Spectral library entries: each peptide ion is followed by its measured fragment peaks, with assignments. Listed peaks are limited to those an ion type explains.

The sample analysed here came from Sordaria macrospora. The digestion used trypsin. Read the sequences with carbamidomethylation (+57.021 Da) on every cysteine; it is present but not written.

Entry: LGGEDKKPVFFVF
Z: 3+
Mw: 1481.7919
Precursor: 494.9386
peak_list:
  - [120.081, 100, "imm. F"]
  - [143.118, 5, "a2+"]
  - [166.086, 63, "y1+"]
  - [169.133, 9, "PV-CO internal"]
  - [171.113, 13, "b2+"]
  - [187.072, 3, "GE internal"]
  - [197.129, 6, "PV internal"]
  - [228.134, 4, "b3+"]
  - [265.154, 5, "y2+"]
  - [267.150, 10, "FF-CO internal"]
  - [295.144, 5, "FF internal"]
  - [344.199, 3, "PVF internal"]
  - [491.268, 3, "PVFF internal"]
  - [536.296, 3, "b10++"]
  - [609.832, 4, "b11++"]
  - [728.399, 5, "b7+"]
  - [924.518, 6, "b9+"]
Confidence in the match: firm

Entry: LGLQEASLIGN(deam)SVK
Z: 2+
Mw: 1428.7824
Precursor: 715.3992
peak_list:
  - [130.086, 6, "y1-NH3+"]
  - [143.118, 11, "a2+"]
  - [147.113, 19, "y1+"]
  - [171.113, 24, "b2+"]
  - [242.149, 23, "LQ internal"]
  - [246.182, 9, "y2+"]
  - [258.108, 15, "QE internal"]
  - [284.197, 20, "b3+"]
  - [299.170, 15, "GLQ internal"]
  - [329.145, 12, "QEA internal"]
  - [333.213, 46, "y3+"]
  - [371.195, 4, "LQE internal"]
  - [412.256, 14, "b4+"]
  - [428.213, 5, "GLQE internal"]
  - [448.240, 29, "y4+"]
  - [505.262, 100, "y5+"]
  - [541.296, 10, "b5+"]
  - [564.793, 17, "y11-H2O++"]
  - [618.346, 57, "y6+"]
  - [681.351, 5, "b7-H2O+"]
  - [699.372, 5, "b7+"]
  - [731.431, 27, "y7+"]
  - [800.447, 4, "y8-H2O+"]
  - [818.462, 86, "y8+"]
  - [889.498, 95, "y9+"]
  - [1000.535, 25, "y10-H2O+"]
  - [1018.533, 92, "y10+"]
  - [1129.571, 31, "y11-NH3+"]
  - [1146.597, 19, "y11+"]
  - [1316.701, 9, "y13+"]
Confidence in the match: firm